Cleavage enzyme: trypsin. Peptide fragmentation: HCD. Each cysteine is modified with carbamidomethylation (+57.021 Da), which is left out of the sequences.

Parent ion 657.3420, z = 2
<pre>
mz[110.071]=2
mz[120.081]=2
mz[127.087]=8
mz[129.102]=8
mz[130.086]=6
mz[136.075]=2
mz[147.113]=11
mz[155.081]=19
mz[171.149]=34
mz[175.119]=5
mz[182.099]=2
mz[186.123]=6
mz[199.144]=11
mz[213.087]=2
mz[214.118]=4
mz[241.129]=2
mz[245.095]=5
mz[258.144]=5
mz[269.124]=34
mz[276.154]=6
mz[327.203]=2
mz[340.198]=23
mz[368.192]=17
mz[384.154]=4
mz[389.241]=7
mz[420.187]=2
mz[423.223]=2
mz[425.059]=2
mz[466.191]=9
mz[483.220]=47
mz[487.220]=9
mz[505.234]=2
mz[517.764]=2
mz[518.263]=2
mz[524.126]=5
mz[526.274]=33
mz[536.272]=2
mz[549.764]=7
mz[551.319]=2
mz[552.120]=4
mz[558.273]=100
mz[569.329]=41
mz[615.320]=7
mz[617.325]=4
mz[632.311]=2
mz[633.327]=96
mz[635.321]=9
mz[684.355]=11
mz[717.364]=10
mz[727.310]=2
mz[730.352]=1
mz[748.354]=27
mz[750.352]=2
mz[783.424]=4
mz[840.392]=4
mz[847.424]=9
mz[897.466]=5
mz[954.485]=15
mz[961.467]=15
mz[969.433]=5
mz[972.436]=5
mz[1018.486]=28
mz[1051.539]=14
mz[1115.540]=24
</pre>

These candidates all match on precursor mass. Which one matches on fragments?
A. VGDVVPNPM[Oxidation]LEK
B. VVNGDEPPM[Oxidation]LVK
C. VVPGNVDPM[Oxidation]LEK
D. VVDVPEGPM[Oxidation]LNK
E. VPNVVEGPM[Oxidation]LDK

Candidate C. Matching b and y ions: 5 for A, 4 for B, 12 for C, 4 for D and 1 for E.

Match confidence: confident, 99%
Peak identities: internal-PG-CO 127.087, y1-H2O 129.102, y1-NH3 130.086, y1 147.113, internal-PG 155.081, a2 171.149, internal-NV-CO 186.123, b2 199.144, internal-DP 213.087, internal-NV 214.118, internal-PM[Oxidation] 245.095, y2-H2O 258.144, internal-PGN 269.124, y2 276.154, internal-VPGN 368.192, y3 389.241, internal-PGNVD 483.220, internal-PM[Oxidation]LE 487.220, y4-H2O 518.263, y10-CH4SO 2+ 526.274, y4 536.272, y10-NH3 2+ 549.764, y10 2+ 558.273, y5-CH4SO 569.329, y5-H2O 615.320, y5 633.327, y6-CH4SO 684.355, y6 748.354, y7-CH4SO 783.424, y7 847.424, y8-CH4SO 897.466, y9-CH4SO 954.485, y8 961.467, y9 1018.486, y10-CH4SO 1051.539, y10 1115.540